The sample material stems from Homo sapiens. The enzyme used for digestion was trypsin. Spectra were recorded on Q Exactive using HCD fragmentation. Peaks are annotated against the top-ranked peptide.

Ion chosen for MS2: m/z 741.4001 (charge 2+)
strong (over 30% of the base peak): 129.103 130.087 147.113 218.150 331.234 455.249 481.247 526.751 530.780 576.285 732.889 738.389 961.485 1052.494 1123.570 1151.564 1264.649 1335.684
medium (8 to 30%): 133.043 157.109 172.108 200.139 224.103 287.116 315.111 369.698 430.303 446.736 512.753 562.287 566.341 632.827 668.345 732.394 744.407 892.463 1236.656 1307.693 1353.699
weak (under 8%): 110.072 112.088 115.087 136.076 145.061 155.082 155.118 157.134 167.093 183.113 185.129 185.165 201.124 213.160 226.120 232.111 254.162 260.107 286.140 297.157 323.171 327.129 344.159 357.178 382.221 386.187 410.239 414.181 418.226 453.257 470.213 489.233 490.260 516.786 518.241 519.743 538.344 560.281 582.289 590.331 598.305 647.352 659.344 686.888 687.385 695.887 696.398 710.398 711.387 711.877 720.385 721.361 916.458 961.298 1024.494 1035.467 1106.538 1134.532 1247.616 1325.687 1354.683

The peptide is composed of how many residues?
14 amino acid residues.

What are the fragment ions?
218.150 y2
147.113 y1
738.389 b7
526.751 b10²⁺
1151.564 b11
129.103 y1-H2O
331.234 y3
576.285 b11²⁺
1264.649 b12
130.087 y1-NH3
1052.494 b10
732.889 parent-NH3²⁺
1123.570 a11
1335.684 b13
892.463 b9
632.827 b12²⁺
1236.656 a12
369.698 b7²⁺
732.394 parent-H2O²⁺
200.139 y2-H2O
446.736 b9²⁺
133.043 immonium C(cam)
744.407 y7
566.341 b6
668.345 b13²⁺
315.111 internal PGC[Carbamidomethyl]
1307.693 a13
430.303 y4
155.082 internal PG
1325.687 y13
414.181 internal PGC[Carbamidomethyl]V
254.162 b2
201.124 y2-NH3
710.398 a7
1024.494 a10
213.160 internal VL
538.344 a6
418.226 b8²⁺
721.361 b7-NH3
112.088 immonium R-NH3
260.107 internal C[Carbamidomethyl]V
453.257 b5
1247.616 b12-NH3
916.458 y8
720.385 b7-H2O
185.129 internal AL
297.157 internal PGAA
590.331 y5
232.111 internal C[Carbamidomethyl]V-CO
1035.467 b10-NH3
1134.532 b11-NH3
357.178 internal ALD[Carbamidomethyl]
382.221 b4
157.134 internal AL-CO
286.140 internal LD[Carbamidomethyl]
582.289 internal PGAALD[Carbamidomethyl]
185.165 internal VL-CO
226.120 internal PGA
410.239 internal PGAAL
647.352 y6
327.129 internal D[Carbamidomethyl]PG
659.344 b13-H2O²⁺
518.241 b10-NH3²⁺
598.305 internal PGC[Carbamidomethyl]VLA

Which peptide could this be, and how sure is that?
RPGAALD[Carbamidomethyl]PGC[Carbamidomethyl]VLAK [fairly high]

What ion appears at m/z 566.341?
Identity of m/z 566.341: b6 - the first 6 residues (RPGAAL), charge 1+.

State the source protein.
Acetyl-CoA carboxylase 1 (ACACA, Q13085), residues 804 to 817.

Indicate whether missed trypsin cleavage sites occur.
None.